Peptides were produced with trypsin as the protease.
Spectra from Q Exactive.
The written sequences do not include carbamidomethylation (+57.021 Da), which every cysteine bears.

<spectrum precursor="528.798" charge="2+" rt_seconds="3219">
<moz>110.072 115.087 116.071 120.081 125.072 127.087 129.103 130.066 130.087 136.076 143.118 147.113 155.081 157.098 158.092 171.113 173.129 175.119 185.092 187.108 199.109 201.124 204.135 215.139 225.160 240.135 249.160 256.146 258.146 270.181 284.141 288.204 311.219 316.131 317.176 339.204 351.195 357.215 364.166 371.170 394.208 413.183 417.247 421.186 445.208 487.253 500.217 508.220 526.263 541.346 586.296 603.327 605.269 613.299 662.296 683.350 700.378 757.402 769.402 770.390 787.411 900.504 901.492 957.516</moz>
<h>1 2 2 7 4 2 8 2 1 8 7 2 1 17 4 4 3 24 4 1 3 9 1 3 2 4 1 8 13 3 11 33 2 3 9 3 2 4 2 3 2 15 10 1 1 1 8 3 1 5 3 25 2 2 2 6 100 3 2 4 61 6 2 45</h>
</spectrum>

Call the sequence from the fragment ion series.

In neutral form, the 2+ precursor at m/z 528.798 has a mass of 1055.581 Da.

y ladder (C-terminus first), start = water + proton (19.018):
y1 175.119: +156.101 = R
y2 288.204: +113.085 = L/I
y3 417.247: +129.043 = E
y4 603.327: +186.080 = W
y5 700.378: +97.051 = P
y6 787.411: +87.033 = S
y7 900.504: +113.093 = L/I
y8 957.516: +57.012 = G
Subtracting the last y ion from MH+: 99.07 = V

Starting from a proton (1.007), the b series reads from the N-terminus:
b? 157.098: +156.091 = perhaps R, or G + V (order unknown)
b? 270.181: +113.083 = L/I
b? 357.215: +87.034 = S

Calculated mass 1055.576 Da; matched peptide VGISPWEIR. Note that the steps do not separate L from I.

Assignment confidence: 0.99
Assignments: 175.119: y1, 288.204: y2, 417.247: y3, 603.327: y4, 700.378: y5, 787.411: y6, 394.208: y6++, 900.504: y7, 957.516: y8, 157.098: b2, 270.181: b3, 357.215: b4, 158.092: y1-NH3, 586.296: y4-NH3, 683.350: y5-NH3, 770.390: y6-NH3, 339.204: b4-H2O, 129.103: a2, 143.118: GI-CO internal, 171.113: GI internal, 173.129: IS-CO internal, 185.092: SP internal, 201.124: IS internal, 240.135: GIS-H2O internal, 256.146: PW-CO internal, 258.146: GIS internal, 284.141: PW internal, 316.131: WE internal, 371.170: SPW internal, 413.183: PWE internal, 500.217: SPWE internal